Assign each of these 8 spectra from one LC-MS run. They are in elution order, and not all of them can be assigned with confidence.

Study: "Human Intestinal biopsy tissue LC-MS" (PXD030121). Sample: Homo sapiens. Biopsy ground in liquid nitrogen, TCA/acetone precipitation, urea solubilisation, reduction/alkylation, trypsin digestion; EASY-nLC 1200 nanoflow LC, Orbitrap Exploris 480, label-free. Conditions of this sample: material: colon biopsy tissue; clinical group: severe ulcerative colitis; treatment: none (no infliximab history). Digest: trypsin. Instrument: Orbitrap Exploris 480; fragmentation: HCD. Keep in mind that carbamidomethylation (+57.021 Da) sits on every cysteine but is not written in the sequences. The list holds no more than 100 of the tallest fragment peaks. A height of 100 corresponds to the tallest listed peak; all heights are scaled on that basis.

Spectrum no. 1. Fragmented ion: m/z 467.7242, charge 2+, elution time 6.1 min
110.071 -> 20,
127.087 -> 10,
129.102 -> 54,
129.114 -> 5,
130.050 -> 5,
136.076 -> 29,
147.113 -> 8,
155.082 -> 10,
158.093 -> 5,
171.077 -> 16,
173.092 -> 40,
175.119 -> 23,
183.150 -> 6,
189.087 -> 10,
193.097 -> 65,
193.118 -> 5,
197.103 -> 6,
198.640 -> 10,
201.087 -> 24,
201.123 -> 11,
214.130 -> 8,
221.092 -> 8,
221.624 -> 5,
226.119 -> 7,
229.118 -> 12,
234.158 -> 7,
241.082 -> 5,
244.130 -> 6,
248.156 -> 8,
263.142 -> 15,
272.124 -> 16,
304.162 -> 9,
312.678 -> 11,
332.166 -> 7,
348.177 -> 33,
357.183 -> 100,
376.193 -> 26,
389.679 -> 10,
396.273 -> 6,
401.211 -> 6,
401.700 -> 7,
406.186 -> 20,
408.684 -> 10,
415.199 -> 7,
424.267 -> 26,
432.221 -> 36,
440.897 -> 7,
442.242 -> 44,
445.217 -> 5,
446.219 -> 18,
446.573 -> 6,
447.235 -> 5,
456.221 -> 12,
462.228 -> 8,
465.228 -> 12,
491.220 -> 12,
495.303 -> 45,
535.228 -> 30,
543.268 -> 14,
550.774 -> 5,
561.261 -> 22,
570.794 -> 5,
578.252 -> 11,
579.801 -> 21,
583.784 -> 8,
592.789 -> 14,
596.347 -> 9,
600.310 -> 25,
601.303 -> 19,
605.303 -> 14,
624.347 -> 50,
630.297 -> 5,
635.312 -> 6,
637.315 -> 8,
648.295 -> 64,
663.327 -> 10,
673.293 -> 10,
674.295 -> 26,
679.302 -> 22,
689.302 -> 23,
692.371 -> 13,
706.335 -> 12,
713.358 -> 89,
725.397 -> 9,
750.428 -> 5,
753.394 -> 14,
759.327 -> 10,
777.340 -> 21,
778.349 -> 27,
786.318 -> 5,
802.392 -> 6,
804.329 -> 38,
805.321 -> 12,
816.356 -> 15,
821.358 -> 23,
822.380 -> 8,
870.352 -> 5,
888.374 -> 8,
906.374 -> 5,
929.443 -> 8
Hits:
  IDK(carb)EACR (35%)
Fragment annotation:
m/z 804.329: y6-NH3
m/z 535.228: y4
m/z 821.358: y6
m/z 689.302: y5-NH3
m/z 175.119: y1
m/z 406.186: y3
m/z 229.118: b2
m/z 706.335: y5
m/z 201.123: a2
m/z 158.093: y1-NH3
m/z 129.114: immonium R

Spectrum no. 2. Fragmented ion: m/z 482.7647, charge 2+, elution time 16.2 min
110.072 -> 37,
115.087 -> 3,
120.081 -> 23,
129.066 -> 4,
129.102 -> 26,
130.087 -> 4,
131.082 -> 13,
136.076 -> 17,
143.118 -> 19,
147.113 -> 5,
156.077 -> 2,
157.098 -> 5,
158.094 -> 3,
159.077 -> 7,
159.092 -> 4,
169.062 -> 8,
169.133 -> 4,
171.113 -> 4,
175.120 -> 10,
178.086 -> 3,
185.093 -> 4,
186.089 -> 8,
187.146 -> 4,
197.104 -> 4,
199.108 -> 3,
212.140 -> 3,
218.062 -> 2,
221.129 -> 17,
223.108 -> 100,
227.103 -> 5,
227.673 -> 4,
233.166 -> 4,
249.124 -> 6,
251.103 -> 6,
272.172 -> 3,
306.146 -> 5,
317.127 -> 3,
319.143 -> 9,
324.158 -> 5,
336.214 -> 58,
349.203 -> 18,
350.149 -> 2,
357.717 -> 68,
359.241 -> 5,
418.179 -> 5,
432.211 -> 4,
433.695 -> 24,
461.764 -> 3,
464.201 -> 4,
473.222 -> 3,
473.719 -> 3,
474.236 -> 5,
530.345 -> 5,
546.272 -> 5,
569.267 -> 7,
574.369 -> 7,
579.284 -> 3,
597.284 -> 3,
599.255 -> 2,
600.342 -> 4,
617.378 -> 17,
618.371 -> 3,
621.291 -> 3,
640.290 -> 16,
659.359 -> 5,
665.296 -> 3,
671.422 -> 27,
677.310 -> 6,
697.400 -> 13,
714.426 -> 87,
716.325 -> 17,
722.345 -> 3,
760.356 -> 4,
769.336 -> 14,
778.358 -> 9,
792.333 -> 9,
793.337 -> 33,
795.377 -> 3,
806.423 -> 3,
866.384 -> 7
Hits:
  SYPSK(carb)LAR (90%)
Fragment annotation:
m/z 223.108: a2
m/z 714.426: y6
m/z 357.717: y6²⁺
m/z 349.203: y6-NH3²⁺
m/z 136.076: immonium Y
m/z 617.378: y5
m/z 697.400: y6-NH3
m/z 175.120: y1
m/z 251.103: b2
m/z 530.345: y4
m/z 359.241: y3
m/z 600.342: y5-NH3
m/z 158.094: y1-NH3

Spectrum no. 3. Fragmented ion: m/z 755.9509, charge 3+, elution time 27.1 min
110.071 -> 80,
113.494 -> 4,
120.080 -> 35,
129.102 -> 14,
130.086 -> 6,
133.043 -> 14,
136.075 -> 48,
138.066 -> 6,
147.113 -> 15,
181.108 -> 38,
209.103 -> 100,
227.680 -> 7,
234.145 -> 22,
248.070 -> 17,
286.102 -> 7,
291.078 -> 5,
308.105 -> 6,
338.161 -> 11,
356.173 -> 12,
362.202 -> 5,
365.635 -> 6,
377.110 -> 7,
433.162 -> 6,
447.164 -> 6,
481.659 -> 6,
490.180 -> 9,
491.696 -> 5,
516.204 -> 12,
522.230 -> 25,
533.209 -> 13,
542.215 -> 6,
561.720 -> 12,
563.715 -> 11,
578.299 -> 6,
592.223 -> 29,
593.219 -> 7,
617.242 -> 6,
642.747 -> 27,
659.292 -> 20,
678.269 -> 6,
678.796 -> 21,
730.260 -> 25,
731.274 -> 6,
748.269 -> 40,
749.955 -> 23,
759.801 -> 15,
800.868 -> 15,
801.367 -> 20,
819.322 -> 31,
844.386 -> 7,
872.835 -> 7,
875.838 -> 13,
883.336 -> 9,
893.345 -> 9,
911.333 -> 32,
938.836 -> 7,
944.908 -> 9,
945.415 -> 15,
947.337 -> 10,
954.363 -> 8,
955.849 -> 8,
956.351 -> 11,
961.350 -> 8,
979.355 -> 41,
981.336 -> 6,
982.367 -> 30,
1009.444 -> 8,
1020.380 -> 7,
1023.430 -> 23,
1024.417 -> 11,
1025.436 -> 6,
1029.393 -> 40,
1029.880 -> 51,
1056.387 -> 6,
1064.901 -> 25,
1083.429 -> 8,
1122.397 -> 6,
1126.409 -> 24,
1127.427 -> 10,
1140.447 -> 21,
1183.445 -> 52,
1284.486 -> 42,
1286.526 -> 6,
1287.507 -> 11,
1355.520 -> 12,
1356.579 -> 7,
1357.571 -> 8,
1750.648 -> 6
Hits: no reliable match

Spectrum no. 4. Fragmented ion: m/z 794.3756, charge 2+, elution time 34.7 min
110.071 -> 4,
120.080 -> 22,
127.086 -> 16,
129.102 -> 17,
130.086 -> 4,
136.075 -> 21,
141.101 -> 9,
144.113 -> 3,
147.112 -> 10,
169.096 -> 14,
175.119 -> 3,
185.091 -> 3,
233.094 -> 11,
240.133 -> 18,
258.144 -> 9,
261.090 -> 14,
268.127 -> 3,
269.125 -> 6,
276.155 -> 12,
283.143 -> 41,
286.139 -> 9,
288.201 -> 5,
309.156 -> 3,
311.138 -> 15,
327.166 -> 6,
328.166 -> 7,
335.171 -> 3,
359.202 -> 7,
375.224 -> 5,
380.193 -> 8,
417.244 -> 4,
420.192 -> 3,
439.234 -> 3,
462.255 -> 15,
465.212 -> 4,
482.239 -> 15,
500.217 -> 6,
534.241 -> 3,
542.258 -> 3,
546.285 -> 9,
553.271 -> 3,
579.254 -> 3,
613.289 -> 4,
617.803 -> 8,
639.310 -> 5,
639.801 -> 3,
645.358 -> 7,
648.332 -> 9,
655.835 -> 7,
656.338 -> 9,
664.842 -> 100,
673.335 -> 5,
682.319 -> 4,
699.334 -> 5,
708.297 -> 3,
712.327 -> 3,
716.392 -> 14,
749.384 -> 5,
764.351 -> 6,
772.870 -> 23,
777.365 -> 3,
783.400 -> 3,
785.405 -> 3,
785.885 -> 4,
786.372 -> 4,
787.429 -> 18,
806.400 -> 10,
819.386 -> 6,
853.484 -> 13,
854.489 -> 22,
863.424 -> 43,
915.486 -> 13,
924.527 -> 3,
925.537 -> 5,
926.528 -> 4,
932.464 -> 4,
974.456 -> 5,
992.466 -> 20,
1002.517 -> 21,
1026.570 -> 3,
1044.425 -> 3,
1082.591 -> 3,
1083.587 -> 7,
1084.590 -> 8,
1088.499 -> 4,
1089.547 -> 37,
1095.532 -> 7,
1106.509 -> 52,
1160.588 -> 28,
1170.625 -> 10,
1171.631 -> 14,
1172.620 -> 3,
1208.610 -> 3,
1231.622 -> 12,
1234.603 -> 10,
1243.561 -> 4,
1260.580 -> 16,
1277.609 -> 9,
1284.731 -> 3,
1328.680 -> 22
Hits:
  FYK(carb)NEGGTWSVEK (90%)
Fragment annotation:
m/z 1106.509: y10
m/z 863.424: y8
m/z 283.143: a2
m/z 120.080: immonium F
m/z 136.075: immonium Y
m/z 992.466: y9
m/z 129.102: y1-H2O
m/z 1260.580: y11-NH3
m/z 311.138: b2
m/z 482.239: b3
m/z 462.255: y4
m/z 276.155: y2
m/z 147.112: y1
m/z 806.400: y7
m/z 648.332: y5
m/z 1277.609: y11
m/z 258.144: y2-H2O
m/z 375.224: y3
m/z 749.384: y6
m/z 974.456: y9-H2O
m/z 639.310: y11²⁺
m/z 130.086: y1-NH3
m/z 465.212: b3-NH3
m/z 1088.499: y10-H2O
m/z 708.297: b5-NH3
m/z 579.254: b4-NH3

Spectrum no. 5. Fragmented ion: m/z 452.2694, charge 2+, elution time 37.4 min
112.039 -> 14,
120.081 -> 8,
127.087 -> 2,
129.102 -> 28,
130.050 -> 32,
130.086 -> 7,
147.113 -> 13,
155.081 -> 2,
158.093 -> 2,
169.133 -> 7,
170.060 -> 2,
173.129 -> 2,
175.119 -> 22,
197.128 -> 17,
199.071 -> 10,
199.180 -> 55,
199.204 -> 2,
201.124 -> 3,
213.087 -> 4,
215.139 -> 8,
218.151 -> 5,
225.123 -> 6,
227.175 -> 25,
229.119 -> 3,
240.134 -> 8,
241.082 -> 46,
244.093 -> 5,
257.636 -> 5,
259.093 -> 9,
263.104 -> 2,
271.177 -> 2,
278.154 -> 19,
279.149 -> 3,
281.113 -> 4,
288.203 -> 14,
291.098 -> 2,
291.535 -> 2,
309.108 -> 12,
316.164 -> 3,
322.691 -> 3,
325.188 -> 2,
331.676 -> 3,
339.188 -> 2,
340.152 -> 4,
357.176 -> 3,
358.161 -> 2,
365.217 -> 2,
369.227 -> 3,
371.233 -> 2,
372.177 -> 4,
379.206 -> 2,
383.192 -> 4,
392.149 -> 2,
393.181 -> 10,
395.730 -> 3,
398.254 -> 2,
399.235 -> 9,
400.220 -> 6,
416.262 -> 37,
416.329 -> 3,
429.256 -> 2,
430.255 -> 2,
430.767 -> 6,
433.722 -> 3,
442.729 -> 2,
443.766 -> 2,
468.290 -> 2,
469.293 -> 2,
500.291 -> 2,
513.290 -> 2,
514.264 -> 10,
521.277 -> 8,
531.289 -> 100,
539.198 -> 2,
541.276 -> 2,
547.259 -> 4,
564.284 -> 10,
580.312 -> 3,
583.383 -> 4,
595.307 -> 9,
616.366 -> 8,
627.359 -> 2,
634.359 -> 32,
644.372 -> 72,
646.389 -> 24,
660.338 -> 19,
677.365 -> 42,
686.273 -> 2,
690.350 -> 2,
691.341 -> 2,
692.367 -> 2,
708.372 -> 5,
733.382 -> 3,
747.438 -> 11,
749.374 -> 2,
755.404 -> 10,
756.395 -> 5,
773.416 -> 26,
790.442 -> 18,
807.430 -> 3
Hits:
  LLLK(carb)DMK (90%)
Fragment annotation:
m/z 199.180: a2
m/z 677.365: y5
m/z 129.102: y1-H2O
m/z 773.416: y6-NH3
m/z 227.175: b2
m/z 278.154: y2
m/z 660.338: y5-NH3
m/z 790.442: y6
m/z 147.113: y1
m/z 393.181: y3
m/z 564.284: y4
m/z 130.086: y1-NH3
m/z 400.220: int(LK(carb)D)
m/z 547.259: y4-NH3
m/z 395.730: y6²⁺
m/z 339.188: y5²⁺

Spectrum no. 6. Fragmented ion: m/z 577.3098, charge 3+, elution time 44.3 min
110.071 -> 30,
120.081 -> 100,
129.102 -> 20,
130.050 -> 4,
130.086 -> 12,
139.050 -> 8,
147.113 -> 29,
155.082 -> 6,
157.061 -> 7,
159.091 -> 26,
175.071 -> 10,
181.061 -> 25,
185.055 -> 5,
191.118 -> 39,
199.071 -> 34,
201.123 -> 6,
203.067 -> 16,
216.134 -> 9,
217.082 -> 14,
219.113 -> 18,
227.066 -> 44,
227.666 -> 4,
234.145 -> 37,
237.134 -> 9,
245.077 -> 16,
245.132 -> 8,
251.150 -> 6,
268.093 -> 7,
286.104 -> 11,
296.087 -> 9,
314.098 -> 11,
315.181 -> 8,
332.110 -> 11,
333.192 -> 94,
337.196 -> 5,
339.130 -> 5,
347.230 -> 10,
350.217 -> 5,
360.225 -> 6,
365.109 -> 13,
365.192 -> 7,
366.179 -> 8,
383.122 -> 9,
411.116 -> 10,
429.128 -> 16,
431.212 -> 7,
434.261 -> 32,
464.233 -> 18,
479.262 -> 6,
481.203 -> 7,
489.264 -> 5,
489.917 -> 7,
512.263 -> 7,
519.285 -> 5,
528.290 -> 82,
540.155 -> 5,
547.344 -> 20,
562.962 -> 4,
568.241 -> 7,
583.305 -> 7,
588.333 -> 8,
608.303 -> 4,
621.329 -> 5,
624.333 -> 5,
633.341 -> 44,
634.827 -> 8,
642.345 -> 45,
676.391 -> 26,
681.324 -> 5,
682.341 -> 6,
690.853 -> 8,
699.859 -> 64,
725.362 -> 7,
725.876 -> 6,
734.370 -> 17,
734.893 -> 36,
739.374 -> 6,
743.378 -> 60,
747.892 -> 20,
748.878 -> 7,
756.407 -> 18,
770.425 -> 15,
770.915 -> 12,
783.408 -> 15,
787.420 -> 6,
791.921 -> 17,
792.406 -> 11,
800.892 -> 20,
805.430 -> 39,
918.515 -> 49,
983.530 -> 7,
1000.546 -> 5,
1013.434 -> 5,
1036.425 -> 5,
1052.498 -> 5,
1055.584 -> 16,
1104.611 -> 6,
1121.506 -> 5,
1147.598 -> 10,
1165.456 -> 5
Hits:
  FAGGLHFSGPK(carb)VEGGVK (85%)
Fragment annotation:
m/z 120.081: immonium F
m/z 191.118: a2
m/z 110.071: immonium H
m/z 147.113: y1
m/z 129.102: y1-H2O
m/z 747.892: y15-NH3²⁺
m/z 756.407: y15²⁺
m/z 219.113: b2
m/z 791.921: y16²⁺
m/z 783.408: b16-H2O²⁺
m/z 130.086: y1-NH3
m/z 792.406: b16²⁺
m/z 1147.598: y11
m/z 245.132: y5²⁺
m/z 588.333: y6
m/z 365.192: int(GGLH)
m/z 583.305: b6
m/z 983.530: y10-NH3
m/z 360.225: y4
m/z 621.329: b12²⁺
m/z 489.264: y5
m/z 1000.546: y10

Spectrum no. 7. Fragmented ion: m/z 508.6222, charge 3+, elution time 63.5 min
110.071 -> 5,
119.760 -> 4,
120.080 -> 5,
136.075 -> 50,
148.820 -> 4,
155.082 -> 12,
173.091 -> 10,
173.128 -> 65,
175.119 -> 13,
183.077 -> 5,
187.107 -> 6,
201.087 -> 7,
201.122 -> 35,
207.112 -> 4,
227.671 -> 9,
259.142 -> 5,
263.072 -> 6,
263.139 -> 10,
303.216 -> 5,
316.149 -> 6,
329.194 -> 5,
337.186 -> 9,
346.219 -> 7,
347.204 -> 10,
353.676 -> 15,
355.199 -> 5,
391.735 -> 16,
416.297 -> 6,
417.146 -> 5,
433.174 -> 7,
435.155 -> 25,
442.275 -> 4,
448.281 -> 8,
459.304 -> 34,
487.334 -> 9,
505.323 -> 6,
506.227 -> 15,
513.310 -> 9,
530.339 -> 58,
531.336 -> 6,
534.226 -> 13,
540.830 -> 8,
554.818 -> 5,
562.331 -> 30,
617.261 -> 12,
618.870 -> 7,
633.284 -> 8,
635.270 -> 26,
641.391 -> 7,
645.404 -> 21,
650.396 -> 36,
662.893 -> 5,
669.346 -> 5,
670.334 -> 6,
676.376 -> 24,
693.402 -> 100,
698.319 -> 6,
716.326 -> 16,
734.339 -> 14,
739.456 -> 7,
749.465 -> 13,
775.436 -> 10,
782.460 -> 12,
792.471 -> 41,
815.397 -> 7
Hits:
  EASIDILHSIVK(carb)R (85%)
Fragment annotation:
m/z 562.331: y9²⁺
m/z 645.404: y5
m/z 391.735: y6²⁺
m/z 175.119: y1
m/z 782.460: y6
m/z 173.091: a2
m/z 448.281: y7²⁺
m/z 618.870: y10²⁺
m/z 346.219: y2
m/z 201.087: b2
m/z 329.194: y2-NH3
m/z 110.071: immonium H
m/z 183.077: b2-H2O

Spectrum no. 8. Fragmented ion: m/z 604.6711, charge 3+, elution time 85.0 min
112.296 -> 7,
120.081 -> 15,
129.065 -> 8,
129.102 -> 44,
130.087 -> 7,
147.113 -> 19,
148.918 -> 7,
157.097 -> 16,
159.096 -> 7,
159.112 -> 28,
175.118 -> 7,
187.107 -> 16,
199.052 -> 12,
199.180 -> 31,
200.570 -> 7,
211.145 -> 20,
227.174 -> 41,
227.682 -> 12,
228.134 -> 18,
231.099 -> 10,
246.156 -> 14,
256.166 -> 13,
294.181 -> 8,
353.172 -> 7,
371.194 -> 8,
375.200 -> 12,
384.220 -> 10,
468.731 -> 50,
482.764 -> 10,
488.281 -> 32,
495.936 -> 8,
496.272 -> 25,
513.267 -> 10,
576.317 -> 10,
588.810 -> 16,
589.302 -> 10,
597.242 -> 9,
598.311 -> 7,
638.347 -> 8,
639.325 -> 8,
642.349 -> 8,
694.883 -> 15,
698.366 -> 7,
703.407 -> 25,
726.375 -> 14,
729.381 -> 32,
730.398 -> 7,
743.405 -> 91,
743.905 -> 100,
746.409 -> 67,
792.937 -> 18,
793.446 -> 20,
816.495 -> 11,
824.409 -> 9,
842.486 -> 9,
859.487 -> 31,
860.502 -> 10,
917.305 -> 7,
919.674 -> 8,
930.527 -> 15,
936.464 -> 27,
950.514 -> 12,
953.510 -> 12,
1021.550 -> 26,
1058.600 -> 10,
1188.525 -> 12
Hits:
  GVVQELQQAISK(carb)LEAR (90%)
Fragment annotation:
m/z 746.409: y6
m/z 129.102: a2
m/z 729.381: y6-NH3
m/z 488.281: y4
m/z 859.487: y7
m/z 936.464: b9-NH3
m/z 157.097: b2
m/z 930.527: y8
m/z 246.156: y2
m/z 256.166: b3
m/z 953.510: b9
m/z 375.200: y3
m/z 513.267: b5
m/z 1058.600: y9
m/z 384.220: b4
m/z 842.486: y7-NH3
m/z 371.194: int(QEL)
m/z 642.349: y5-NH3
m/z 175.118: y1